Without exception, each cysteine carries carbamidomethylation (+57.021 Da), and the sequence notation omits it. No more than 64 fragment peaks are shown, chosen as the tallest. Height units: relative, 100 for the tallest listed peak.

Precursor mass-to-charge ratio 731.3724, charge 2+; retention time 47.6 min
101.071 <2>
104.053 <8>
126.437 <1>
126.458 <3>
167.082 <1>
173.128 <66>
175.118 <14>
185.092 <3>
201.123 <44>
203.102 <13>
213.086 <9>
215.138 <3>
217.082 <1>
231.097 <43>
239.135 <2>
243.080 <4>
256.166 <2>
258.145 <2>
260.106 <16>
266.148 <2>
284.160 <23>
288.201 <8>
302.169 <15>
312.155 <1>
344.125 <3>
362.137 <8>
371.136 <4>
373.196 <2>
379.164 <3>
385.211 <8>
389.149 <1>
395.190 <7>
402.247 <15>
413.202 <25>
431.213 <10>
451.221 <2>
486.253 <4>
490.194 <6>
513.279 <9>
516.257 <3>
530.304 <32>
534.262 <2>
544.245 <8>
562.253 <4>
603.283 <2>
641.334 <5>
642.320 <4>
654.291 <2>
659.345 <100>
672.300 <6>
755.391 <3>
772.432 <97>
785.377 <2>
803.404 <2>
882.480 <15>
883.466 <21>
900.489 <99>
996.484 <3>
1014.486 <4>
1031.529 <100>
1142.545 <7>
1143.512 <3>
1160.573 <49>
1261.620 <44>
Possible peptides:
1) SLTEMQIEQNLR (0.99)
Monoisotopic mass: 1460.7293 Da
Precursor error: +0.6 ppm
Intensity explained: 92%
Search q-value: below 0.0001
Precursor neutral mass: 1460.730 Da
Residues the ladder does not order: S1-L2
Annotation:
101.071 <2> "immonium Q"
104.053 <8> "immonium M"
126.437 <1> "unassigned"
126.458 <3> "unassigned"
167.082 <1> "unassigned"
173.128 <66> "a2"
175.118 <14> "y1"
185.092 <3> "unassigned"
201.123 <44> "b2"
203.102 <13> "int(TE-CO)"
213.086 <9> "int(TE-H2O)"
215.138 <3> "int(LT)"
217.082 <1> "unassigned"
231.097 <43> "int(TE)"
239.135 <2> "unassigned"
243.080 <4> "unassigned"
256.166 <2> "unassigned"
258.145 <2> "unassigned"
260.106 <16> "int(MQ)"
266.148 <2> "unassigned"
284.160 <23> "b3-H2O"
288.201 <8> "y2"
302.169 <15> "b3"
312.155 <1> "unassigned"
344.125 <3> "int(TEM-H2O)"
362.137 <8> "int(TEM)"
371.136 <4> "int(EMQ-H2O)"
373.196 <2> "unassigned"
379.164 <3> "unassigned"
385.211 <8> "unassigned"
389.149 <1> "int(EMQ)"
395.190 <7> "unassigned"
402.247 <15> "y3"
413.202 <25> "b4-H2O"
431.213 <10> "b4"
451.221 <2> "unassigned"
486.253 <4> "unassigned"
490.194 <6> "int(TEMQ)"
513.279 <9> "y4-NH3"
516.257 <3> "unassigned"
530.304 <32> "y4"
534.262 <2> "a5"
544.245 <8> "b5-H2O"
562.253 <4> "b5"
603.283 <2> "unassigned"
641.334 <5> "y5-H2O"
642.320 <4> "y5-NH3"
654.291 <2> "unassigned"
659.345 <100> "y5"
672.300 <6> "b6-H2O"
755.391 <3> "unassigned"
772.432 <97> "y6"
785.377 <2> "unassigned"
803.404 <2> "unassigned"
882.480 <15> "y7-H2O"
883.466 <21> "y7-NH3"
900.489 <99> "y7"
996.484 <3> "unassigned"
1014.486 <4> "unassigned"
1031.529 <100> "y8"
1142.545 <7> "unassigned"
1143.512 <3> "unassigned"
1160.573 <49> "y9"
1261.620 <44> "y10"

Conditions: The sample was sourced from Sordaria macrospora. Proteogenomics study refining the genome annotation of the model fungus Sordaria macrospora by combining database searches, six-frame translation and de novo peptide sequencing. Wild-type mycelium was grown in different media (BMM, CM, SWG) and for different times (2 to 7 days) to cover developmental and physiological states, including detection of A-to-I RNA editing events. Conditions of this sample: strain: R19027 (wild type); genotype: wild type; genome: PRJNA391581; material: mycelium; time: 7 days; medium: BMM liquid medium; method: trypsin digestion, pH 8. The enzyme used for digestion was trypsin.